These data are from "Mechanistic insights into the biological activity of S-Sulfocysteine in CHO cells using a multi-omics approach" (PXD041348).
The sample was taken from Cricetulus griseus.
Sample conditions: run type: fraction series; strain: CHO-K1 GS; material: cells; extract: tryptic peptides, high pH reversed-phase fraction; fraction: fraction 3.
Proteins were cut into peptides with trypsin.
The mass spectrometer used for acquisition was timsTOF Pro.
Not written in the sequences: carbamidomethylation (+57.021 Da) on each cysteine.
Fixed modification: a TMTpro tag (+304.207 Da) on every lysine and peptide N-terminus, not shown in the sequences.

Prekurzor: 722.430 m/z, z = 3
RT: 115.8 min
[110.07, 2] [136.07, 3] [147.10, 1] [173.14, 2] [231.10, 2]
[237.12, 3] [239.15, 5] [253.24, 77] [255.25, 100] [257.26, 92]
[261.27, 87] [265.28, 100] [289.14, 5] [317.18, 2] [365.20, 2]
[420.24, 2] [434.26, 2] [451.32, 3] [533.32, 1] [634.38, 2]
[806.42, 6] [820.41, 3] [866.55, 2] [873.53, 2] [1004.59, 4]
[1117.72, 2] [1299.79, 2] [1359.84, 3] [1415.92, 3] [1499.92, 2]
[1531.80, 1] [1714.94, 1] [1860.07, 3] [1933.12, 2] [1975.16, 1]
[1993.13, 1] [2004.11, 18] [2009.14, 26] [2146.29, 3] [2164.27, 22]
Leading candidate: DLTGDLESFKK 0.60; else anything else 0.40
Fragment assignments:
[110.07, 2][unknown] [136.07, 3][unknown] [147.10, 1][unknown] [173.14, 2][unknown] [231.10, 2][unknown]
[237.12, 3][unknown] [239.15, 5][unknown] [253.24, 77][unknown] [255.25, 100][unknown] [257.26, 92][unknown]
[261.27, 87][unknown] [265.28, 100][unknown] [289.14, 5][unknown] [317.18, 2][unknown] [365.20, 2][unknown]
[420.24, 2][b1] [434.26, 2][unknown] [451.32, 3][y1] [533.32, 1][b2] [634.38, 2][b3]
[806.42, 6][b5] [820.41, 3][unknown] [866.55, 2][unknown] [873.53, 2][y10(2+)] [1004.59, 4][unknown]
[1117.72, 2][y4] [1299.79, 2][unknown] [1359.84, 3][y6] [1415.92, 3][unknown] [1499.92, 2][unknown]
[1531.80, 1][unknown] [1714.94, 1][b10] [1860.07, 3][unknown] [1933.12, 2][unknown] [1975.16, 1][unknown]
[1993.13, 1][unknown] [2004.11, 18][unknown] [2009.14, 26][unknown] [2146.29, 3][unknown] [2164.27, 22][unknown]